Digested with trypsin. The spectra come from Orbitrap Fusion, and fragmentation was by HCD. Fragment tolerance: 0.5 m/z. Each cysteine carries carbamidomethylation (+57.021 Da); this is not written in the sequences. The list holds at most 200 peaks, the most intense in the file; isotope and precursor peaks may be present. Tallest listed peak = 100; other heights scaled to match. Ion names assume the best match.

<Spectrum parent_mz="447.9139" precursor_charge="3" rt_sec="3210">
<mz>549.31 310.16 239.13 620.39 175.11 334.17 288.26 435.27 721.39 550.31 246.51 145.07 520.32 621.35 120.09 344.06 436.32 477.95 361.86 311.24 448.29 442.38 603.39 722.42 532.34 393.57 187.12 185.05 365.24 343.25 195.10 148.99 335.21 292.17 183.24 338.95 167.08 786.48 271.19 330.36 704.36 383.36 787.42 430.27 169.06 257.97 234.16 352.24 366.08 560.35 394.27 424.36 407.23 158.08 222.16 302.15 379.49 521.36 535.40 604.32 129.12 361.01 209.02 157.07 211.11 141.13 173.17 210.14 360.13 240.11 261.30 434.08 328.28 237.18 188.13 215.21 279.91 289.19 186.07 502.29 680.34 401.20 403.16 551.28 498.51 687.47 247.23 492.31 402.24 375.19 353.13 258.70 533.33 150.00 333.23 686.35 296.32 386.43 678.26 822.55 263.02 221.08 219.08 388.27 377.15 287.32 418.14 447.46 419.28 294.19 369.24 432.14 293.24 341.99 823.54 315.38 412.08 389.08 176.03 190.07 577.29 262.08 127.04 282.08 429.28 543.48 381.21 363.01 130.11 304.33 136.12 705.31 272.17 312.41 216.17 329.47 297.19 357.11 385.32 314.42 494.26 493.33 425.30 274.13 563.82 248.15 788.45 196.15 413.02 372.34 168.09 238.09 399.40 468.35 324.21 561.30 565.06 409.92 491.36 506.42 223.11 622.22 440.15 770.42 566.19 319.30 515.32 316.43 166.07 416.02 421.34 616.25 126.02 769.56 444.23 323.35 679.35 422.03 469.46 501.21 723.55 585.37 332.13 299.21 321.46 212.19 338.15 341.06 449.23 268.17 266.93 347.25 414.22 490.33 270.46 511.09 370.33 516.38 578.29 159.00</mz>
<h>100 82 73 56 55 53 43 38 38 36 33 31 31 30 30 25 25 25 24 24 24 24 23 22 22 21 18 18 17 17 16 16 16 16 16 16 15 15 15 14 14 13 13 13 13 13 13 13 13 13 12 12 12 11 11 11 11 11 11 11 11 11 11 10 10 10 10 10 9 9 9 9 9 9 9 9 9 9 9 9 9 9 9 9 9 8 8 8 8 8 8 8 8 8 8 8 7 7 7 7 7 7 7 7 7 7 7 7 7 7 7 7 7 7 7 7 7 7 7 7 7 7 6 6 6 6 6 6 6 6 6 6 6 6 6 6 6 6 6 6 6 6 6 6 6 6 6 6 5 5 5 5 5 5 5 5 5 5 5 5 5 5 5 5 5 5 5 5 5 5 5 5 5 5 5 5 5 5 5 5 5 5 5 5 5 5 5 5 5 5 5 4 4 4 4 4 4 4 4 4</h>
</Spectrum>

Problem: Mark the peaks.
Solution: 120.09 = Imm-F | 158.08 = y1-17 | 175.11 = y1 | 211.11 = a2 | 239.13 = b2 | 271.19 = y2-17 | 288.26 = y2 | 292.17 = b3-18 | 310.16 = b3 | 407.23 = b4 | 435.27 = y3 | 502.29 = b5-18 | 520.32 = b5 | 521.36 = b5 isotope | 532.34 = y4-17 | 533.33 = y4-17 isotope | 549.31 = y4 | 550.31 = y4 isotope | 620.39 = y5 | 721.39 = y6 | 822.55 = y7

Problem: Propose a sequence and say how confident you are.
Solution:
1) THAPITTANFLR (prob. 0.99)

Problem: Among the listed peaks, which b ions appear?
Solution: b2, b3, b4 and b5.

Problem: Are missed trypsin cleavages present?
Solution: No missed sites.

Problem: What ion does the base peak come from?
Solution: m/z 549.31 is labelled y4, which refers to the last 4 residues (NFLR), charge 1+.